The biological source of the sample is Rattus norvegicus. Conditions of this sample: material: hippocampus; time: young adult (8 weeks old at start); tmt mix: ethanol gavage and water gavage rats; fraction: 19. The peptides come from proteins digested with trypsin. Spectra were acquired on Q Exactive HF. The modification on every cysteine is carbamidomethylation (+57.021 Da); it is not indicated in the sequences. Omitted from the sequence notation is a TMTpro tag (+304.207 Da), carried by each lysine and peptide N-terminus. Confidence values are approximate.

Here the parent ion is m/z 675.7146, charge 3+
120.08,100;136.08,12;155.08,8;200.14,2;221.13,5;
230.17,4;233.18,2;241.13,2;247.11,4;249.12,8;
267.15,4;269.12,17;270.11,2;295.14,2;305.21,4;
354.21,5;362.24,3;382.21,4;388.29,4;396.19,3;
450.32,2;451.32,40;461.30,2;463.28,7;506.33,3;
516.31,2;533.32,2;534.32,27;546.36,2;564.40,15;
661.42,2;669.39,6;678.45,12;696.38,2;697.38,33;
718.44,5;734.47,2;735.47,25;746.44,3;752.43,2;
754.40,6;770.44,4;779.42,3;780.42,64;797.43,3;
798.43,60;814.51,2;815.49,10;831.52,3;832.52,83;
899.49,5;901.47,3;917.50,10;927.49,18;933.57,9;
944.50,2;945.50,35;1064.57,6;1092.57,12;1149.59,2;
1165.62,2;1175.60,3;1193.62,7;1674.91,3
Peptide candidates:
#1 GTAYTFFTPGNLK [99%]
Modified residues: only the fixed ones
Precursor mass error: -0.4 ppm
Intensity explained: 91%
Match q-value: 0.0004
Protein match: RNA helicase (Ddx17, A6HSS3)
Ions assigned: 120.08 is imm. F; 136.08 is imm. Y; 155.08 is int PG; 221.13 is int TF-CO; 249.12 is int TF; 267.15 is int FF-CO; 269.12 is int PGN; 295.14 is int FF; 305.21 is intact tag; 362.24 is b1; 382.21 is int PGNL; 396.19 is int TFF; 451.32 is y1; 463.28 is b2; 506.33 is a3; 516.31 is b3-H2O; 534.32 is b3; 564.40 is y2; 661.42 is y3-NH3; 669.39 is a4; 678.45 is y3; 697.38 is b4; 718.44 is y4-NH3; 735.47 is y4; 770.44 is a5; 780.42 is b5-H2O; 798.43 is b5; 815.49 is y5-NH3; 832.52 is y5; 917.50 is a6; 927.49 is b6-H2O; 933.57 is y6; 945.50 is b6; 1064.57 is a7; 1092.57 is b7; 1165.62 is a8; 1175.60 is b8-H2O; 1193.62 is b8